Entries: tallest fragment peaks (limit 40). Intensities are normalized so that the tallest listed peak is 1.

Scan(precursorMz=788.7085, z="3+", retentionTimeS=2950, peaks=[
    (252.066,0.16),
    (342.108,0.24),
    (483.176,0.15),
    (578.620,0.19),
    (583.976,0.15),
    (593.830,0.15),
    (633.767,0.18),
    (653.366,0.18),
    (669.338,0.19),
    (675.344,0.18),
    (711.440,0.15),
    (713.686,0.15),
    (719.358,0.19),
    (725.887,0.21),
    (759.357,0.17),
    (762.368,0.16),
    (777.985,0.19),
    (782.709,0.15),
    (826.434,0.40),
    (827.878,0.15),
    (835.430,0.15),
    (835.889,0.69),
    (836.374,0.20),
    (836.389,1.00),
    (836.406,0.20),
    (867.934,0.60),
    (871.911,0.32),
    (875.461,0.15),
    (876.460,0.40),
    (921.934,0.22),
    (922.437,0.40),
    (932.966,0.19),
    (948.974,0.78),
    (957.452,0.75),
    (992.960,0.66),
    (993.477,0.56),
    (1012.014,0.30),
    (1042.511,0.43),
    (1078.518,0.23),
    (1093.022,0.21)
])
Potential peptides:
* LAGKPTHVN(deam)VSVVM(ox)AEVDGTC(cam)Y: weak
Peaks accounted for: {"y2": 342.108, "b12-H2O(2+)": 593.830, "b14(2+)": 725.887, "p-H2O(3+)": 782.709, "b17(2+)": 875.461, "b18(2+)": 932.966, "b20(2+)": 1012.014}

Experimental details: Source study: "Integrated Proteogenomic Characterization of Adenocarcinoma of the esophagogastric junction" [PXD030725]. The biological material was derived from Homo sapiens. The sample: material: esophagogastric junction tissue. Proteolytic enzyme: trypsin. Instrument | autoflex.